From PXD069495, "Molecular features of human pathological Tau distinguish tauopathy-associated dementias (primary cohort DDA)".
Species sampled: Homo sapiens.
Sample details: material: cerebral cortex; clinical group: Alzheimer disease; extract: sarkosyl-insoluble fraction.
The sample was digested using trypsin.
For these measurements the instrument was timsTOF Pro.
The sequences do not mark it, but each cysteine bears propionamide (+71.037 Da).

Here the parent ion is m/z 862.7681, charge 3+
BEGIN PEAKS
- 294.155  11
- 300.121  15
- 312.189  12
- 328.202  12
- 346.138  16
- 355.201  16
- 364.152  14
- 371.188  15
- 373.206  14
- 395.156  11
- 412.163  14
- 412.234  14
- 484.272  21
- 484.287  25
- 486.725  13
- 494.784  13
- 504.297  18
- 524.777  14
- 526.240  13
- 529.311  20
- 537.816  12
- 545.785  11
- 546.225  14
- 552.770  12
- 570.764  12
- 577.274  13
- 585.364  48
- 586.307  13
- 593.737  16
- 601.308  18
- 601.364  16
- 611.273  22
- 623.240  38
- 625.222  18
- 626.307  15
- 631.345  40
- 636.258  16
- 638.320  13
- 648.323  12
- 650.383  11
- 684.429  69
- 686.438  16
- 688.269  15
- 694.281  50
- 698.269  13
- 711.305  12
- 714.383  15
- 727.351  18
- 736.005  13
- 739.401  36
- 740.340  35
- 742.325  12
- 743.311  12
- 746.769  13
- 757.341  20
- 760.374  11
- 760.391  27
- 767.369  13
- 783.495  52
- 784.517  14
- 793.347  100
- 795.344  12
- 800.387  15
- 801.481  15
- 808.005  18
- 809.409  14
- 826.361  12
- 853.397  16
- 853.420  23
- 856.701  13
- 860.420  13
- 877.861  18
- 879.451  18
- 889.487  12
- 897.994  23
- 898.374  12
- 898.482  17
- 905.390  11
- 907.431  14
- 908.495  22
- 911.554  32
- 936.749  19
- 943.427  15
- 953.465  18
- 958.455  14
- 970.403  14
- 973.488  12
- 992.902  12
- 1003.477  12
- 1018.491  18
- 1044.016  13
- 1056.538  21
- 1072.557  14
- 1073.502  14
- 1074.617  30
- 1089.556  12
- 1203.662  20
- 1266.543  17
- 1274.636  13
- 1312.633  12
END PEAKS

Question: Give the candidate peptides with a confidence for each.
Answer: {"LEQLFEM(ox)ADQYQYQVVLVEPK": "99%"}

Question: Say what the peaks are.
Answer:
- y3-H2O, 355.20
- b3, 371.19
- y3, 373.21
- b4, 484.27
- y9-NH3^2, 529.31
- y9^2, 537.82
- y5, 585.36
- b5, 631.35
- y6, 684.43
- b6, 760.39
- y7, 783.50
- b7, 907.43
- y8, 911.55
- y9, 1074.62

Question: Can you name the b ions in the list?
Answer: b3, b4, b5, b6 and b7.

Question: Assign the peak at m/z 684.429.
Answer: m/z 684.429 = y6; the last 6 residues (VLVEPK), charge 1+.

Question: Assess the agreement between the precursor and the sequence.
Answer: With a calculated m/z of 862.7647, the error comes to +3.9 ppm.

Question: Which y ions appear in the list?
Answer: y3, y5, y6, y7, y8 and y9.